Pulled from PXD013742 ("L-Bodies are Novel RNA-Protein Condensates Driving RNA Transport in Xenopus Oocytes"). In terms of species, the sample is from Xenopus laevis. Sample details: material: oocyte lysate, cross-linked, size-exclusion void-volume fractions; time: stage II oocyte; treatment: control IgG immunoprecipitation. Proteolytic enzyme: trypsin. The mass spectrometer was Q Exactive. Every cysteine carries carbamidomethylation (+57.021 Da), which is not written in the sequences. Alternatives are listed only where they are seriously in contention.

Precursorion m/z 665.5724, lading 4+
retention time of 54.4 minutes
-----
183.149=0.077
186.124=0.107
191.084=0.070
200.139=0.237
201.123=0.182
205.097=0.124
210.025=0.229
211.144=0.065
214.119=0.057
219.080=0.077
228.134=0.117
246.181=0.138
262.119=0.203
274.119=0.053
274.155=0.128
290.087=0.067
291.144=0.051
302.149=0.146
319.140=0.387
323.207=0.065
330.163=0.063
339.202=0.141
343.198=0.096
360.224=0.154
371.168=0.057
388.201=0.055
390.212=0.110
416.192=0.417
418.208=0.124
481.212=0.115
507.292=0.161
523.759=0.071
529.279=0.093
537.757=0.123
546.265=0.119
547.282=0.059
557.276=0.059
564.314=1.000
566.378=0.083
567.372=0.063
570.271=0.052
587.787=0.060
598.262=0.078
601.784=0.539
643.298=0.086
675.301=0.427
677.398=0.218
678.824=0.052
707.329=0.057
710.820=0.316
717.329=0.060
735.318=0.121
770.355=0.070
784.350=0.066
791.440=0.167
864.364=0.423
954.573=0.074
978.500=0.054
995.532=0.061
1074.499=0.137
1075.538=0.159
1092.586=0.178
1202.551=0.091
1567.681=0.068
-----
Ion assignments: {"246.181": "y2 +VK", "360.224": "y3 +N", "507.292": "y4 +F", "564.314": "y5 +G", "677.398": "y6 +I", "339.202": "y6++", "791.440": "y7 +N", "995.532": "y9 +GF", "1092.586": "y10 +P", "201.123": "b2 +SI", "330.163": "b3 +E", "598.262": "b5 +MH", "735.318": "b6 +H", "864.364": "b7 +E", "481.212": "b8++ +P", "1074.499": "b9 +L", "537.757": "b9++", "1202.551": "b10 +Q", "601.784": "b10++", "675.301": "b11++ +M(ox)", "710.820": "b12++ +A", "1567.681": "b13 +F", "784.350": "b13++", "343.198": "y3-NH3", "547.282": "y5-NH3", "978.500": "y9-NH3", "570.271": "a5", "707.329": "a6", "183.149": "int(PL-CO)", "186.124": "int(NV-CO)", "191.084": "int(M(ox)A-CO)", "200.139": "int(NI-CO)", "205.097": "int(GF)", "211.144": "int(PL)", "214.119": "int(NV)", "219.080": "int(M(ox)A)", "228.134": "int(NI)", "262.119": "int(FN)", "302.149": "int(FPG)", "319.140": "int(GFN)", "416.192": "int(PGFN)", "418.208": "int(GFNV)", "529.279": "int(PGFNI)", "557.276": "int(PLQM(ox)A)"}
Ranking: {"SIEMHHEPLQM(ox)AFPGFNIGFNVK": "99%"}
Modifications: oxidation on M11; Molecular formula: C121H179N31O33S2; Monoisotopic mass: 2658.2723 Da; Matched intensity: 82%